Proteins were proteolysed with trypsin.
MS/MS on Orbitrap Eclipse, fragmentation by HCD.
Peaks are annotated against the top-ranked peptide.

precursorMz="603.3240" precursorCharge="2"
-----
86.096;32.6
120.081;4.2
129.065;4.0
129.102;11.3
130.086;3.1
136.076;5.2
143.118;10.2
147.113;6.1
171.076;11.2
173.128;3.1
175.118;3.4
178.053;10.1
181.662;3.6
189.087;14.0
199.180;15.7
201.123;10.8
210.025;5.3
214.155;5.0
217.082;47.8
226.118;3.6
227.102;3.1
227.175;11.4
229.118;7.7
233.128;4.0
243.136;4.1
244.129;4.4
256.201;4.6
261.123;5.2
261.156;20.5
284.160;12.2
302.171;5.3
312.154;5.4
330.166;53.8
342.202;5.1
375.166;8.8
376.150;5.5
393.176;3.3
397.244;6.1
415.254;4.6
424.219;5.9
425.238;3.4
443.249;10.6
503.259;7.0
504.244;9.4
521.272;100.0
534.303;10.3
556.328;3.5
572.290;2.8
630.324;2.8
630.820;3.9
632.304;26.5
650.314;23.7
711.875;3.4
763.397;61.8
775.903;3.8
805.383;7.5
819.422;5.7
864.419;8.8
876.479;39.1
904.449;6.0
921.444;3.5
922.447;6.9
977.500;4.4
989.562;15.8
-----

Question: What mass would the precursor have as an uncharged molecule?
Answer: Multiplying (m/z − 1.00728) by 2 gives a neutral mass of 1204.633 Da.

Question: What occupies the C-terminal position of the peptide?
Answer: Lysine (K).

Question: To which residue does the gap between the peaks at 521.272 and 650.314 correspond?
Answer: The step is 129.042; glutamate (E) has residue mass 129.043 and matches it.

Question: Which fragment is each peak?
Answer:
147.113: y1
261.156: y2
424.219: y3
521.272: y4
650.314: y5
763.397: y6
876.479: y7
989.562: y8
217.082: b2
330.166: b3
443.249: b4
556.328: b5
129.102: y1-H2O
130.086: y1-NH3
244.129: y2-NH3
503.259: y4-H2O
504.244: y4-NH3
632.304: y5-H2O
312.154: b3-H2O
425.238: b4-H2O
189.087: a2
302.171: a3
415.254: a4
199.180: internal LL-CO
227.102: internal EP
227.175: internal LL
233.128: internal PY-CO
261.123: internal PY
375.166: internal PYN
86.096: immonium L/I
136.076: immonium Y

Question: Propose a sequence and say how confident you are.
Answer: TDLLLEPYNK (0.99)
Another precursor seems to contribute: DILGASDPYVR [z=2] - y1 175.118, b2 229.118, b3 342.202, y4 534.303, y8 864.419, y9 977.500